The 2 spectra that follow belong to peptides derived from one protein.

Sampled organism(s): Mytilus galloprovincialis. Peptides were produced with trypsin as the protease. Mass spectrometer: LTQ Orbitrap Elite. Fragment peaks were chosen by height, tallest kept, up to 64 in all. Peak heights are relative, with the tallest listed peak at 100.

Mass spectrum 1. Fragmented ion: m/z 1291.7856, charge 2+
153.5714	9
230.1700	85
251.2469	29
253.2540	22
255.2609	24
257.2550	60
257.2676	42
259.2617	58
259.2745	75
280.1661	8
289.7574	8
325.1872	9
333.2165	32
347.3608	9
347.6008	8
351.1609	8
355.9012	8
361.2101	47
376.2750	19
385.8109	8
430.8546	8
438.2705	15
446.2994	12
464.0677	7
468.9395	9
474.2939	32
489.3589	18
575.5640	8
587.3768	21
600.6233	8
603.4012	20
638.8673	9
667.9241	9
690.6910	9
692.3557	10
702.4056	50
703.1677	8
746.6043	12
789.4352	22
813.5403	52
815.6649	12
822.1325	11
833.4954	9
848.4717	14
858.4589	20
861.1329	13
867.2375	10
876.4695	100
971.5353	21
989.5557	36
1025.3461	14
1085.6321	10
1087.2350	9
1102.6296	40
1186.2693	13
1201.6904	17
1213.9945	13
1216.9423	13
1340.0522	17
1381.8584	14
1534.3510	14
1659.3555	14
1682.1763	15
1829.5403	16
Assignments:
  230.17 tag ion
  325.19 int. PLN
  333.22 a1
  361.21 b1
  376.28 y1
  438.27 int. LPLN
  446.30 a2
  474.29 b2
  489.36 y2
  587.38 b3
  603.40 y3
  702.41 b4
  789.44 b5
  813.54 y5
  848.47 a6
  858.46 b6-18
  876.47 b6
  971.54 b7-18
  989.56 b7
  1102.63 b8
  1381.86 y11
Rank 1: (tmt)-MLLDSSIIVPTVTGLPLNLK(tmt)
Certainty: 0.99

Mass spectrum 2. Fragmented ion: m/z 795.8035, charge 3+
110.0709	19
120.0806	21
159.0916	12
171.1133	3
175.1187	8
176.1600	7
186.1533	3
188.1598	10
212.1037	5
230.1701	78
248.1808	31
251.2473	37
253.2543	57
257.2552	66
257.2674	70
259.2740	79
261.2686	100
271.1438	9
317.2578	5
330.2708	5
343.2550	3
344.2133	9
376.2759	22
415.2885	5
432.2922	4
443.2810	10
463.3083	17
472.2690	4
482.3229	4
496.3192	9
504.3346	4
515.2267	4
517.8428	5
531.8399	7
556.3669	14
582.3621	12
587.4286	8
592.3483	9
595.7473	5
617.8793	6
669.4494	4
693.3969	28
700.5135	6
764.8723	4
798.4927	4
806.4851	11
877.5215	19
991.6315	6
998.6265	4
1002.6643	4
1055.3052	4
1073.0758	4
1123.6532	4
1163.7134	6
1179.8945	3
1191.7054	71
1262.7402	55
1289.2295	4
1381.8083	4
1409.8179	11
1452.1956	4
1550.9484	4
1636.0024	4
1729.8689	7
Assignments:
  120.08 immonium F
  230.17 tag ion
  376.28 y1
  432.29 b3^2
  463.31 y2
  496.32 b4^2
  531.84 b5^2
  587.43 b1
  592.35 y3
  693.40 y4
  700.51 b2
  806.49 y5
  877.52 y6
  991.63 b4
  1123.65 y8
  1163.71 a6
  1191.71 b6
  1262.74 b7
  1409.82 b8
Rank 1: (tmt)-K(tmt)LYQAEAFVAITESK(tmt)
Certainty: 0.99

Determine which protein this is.
Vitellogenin domain-containing protein (MGAL_10B068583, A0A8B6DJL7).